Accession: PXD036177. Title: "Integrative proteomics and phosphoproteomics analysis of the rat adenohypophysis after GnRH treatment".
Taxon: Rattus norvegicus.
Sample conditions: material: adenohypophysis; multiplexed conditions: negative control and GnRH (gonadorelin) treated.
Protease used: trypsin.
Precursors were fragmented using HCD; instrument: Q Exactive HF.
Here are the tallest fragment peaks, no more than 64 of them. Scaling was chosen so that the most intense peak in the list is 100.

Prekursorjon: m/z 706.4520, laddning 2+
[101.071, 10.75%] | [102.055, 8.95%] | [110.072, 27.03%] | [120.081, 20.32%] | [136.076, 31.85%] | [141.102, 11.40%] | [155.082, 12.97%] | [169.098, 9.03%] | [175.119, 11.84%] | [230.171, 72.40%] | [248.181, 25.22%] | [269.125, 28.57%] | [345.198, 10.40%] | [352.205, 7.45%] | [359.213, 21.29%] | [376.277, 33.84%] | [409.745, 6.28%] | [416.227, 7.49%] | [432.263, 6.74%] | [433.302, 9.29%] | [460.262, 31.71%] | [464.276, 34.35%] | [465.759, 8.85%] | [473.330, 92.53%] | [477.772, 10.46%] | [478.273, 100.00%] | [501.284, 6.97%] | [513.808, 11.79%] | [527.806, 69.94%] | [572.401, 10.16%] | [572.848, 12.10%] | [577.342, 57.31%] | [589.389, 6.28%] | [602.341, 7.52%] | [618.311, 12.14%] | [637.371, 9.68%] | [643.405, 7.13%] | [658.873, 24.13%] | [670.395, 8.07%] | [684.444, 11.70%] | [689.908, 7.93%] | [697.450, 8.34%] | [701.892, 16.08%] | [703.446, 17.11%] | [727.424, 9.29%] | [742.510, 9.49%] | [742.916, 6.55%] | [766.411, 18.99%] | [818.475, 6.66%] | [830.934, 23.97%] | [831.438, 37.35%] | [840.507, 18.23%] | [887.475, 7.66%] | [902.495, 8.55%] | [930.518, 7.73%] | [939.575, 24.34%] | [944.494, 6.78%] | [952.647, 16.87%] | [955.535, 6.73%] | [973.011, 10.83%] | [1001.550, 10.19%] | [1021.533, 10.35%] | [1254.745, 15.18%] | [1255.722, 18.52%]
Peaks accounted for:
- y1, 376.277
- y2, 473.330
- y3, 572.401
- y5, 742.510
- y7, 952.647
- b1, 359.213
- b2, 460.262
- b4, 670.395
- b5, 727.424
- b6, 840.507
- b7, 939.575
- a2, 432.263
- p-H2O++, 697.450
- immonium E, 102.055
- tag ion, 230.171
Top hit: [+229.1629]-ETPIGLVPK[+229.1629]
Match confidence: very high, 99%
Other possibilities: none in contention
PTMs: a TMT 6/10/11-plex tag on the N-terminus and a TMT 6/10/11-plex tag on K9 | Calculated mass: 1410.8852 Da | Explained intensity: 30% | Bond coverage: 7 of 8 | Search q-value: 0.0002 | Residues the ladder does not order: P3-I4